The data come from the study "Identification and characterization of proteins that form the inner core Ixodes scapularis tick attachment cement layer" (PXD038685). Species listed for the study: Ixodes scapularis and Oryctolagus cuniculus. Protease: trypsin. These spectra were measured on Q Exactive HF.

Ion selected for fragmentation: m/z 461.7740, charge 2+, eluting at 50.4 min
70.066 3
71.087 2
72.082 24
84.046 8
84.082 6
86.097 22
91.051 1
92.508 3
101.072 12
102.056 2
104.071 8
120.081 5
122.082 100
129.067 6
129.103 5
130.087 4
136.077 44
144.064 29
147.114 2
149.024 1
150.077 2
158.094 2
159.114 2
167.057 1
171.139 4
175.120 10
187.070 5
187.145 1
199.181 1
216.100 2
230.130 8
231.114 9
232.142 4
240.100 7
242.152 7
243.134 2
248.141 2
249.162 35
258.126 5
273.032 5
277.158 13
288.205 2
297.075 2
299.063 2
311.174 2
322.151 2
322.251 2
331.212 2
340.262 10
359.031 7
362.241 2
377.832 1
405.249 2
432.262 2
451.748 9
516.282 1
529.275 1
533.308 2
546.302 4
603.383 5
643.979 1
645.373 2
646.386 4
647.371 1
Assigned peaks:
- 136.077: imm(Y)
- 249.162: a2
- 86.097: imm(L/I)
- 277.158: b2
- 101.072: imm(Q)
- 84.046: imm(Q-NH3)
- 84.082: imm(K-NH3)
- 129.103: y1-H2O
- 130.087: y1-NH3
- 533.308: y4
- 147.114: y1
- 405.249: y3
- 516.282: y4-NH3
Potential peptides:
- YLIQSK(+43.01)K (prob. 60%)
- another sequence or form (prob. 40%)